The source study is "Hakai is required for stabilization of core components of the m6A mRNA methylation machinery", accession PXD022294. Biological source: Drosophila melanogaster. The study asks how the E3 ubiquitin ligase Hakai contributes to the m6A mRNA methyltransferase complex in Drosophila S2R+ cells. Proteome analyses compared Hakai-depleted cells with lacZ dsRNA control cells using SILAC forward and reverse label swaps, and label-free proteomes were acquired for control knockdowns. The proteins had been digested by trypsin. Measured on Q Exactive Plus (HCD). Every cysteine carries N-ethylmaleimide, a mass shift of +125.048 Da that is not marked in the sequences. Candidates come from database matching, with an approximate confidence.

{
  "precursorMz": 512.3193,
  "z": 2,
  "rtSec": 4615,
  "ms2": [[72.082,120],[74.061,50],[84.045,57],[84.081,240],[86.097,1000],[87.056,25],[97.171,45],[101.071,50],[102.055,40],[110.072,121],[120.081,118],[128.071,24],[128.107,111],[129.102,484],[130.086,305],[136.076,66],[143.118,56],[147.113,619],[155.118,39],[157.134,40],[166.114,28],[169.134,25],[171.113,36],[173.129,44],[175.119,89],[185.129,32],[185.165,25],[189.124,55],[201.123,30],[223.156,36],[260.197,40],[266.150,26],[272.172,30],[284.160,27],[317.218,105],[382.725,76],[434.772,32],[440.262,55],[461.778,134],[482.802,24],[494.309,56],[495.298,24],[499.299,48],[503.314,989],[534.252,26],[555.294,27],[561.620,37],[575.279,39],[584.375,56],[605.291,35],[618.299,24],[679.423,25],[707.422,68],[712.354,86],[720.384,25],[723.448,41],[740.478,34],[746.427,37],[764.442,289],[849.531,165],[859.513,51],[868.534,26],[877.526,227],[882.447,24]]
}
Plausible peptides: {"[Acetyl]-LQRPAVGIK": "likely, 80%", "something else": "unlikely, 20%"}
Assignments: 86.097 -> Imm-L/I, 503.314 -> prec-H2O++, 147.113 -> y1, 129.102 -> y1-H2O, 130.086 -> y1-NH3, 764.442 -> b7, 84.081 -> Imm-K-NH3, 877.526 -> b8, 849.531 -> a8, 72.082 -> Imm-V, 128.107 -> a1, 317.218 -> y3, 382.725 -> b7++, 707.422 -> b6, 84.045 -> Imm-Q-NH3, 143.118 -> internal-AV-CO, 584.375 -> y6, 440.262 -> b3, 859.513 -> b8-H2O, 101.071 -> Imm-Q, 723.448 -> y7-NH3, 260.197 -> y2, 746.427 -> b7-H2O, 171.113 -> internal-AV, 740.478 -> y7, 434.772 -> y8++, 284.160 -> b2, 868.534 -> y8, 266.150 -> b2-H2O, 679.423 -> a6